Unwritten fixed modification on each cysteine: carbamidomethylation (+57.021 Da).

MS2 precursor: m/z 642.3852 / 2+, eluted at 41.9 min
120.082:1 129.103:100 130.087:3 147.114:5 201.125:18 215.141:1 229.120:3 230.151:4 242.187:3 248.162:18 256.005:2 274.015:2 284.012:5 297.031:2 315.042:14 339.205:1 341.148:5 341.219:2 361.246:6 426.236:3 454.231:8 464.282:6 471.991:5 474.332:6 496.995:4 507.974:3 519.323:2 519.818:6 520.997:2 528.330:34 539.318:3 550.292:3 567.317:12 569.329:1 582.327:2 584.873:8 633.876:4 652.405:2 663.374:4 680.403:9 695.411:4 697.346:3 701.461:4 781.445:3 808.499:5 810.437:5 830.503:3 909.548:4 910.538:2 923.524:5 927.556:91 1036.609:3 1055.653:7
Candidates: {"DIKPENILITK": "firm, 99%"}
PTMs: none; Molecular formula: C58H102N14O18; Intensity explained: 85%; Protein: Cyclin-dependent kinase-like 4 (CDKL4, Q5MAI5); Order taken from the database: N6-I7
Annotated peaks:
147.11	y1
248.16	y2
361.25	y3
474.33	y4
701.46	y6
830.50	y7
927.56	y8
464.28	y8 2+
1055.65	y9
528.33	y9 2+
584.87	y10 2+
229.12	b2
810.44	b7
923.52	b8
1036.61	b9
569.33	b10 2+
129.10	y1-H2O
130.09	y1-NH3
230.15	y2-H2O
909.55	y8-H2O
910.54	y8-NH3
519.32	y9-H2O 2+
519.82	y9-NH3 2+
339.21	b3-H2O
201.13	a2
633.88	parent-NH3 2+
215.14	internal IT
242.19	internal IK
341.15	internal PEN
341.22	internal NIL
454.23	internal PENI
567.32	internal PENIL
680.40	internal PENILI

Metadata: Sample source (organism): Homo sapiens. Protein digestion was performed with trypsin. How were the ions fragmented? By HCD.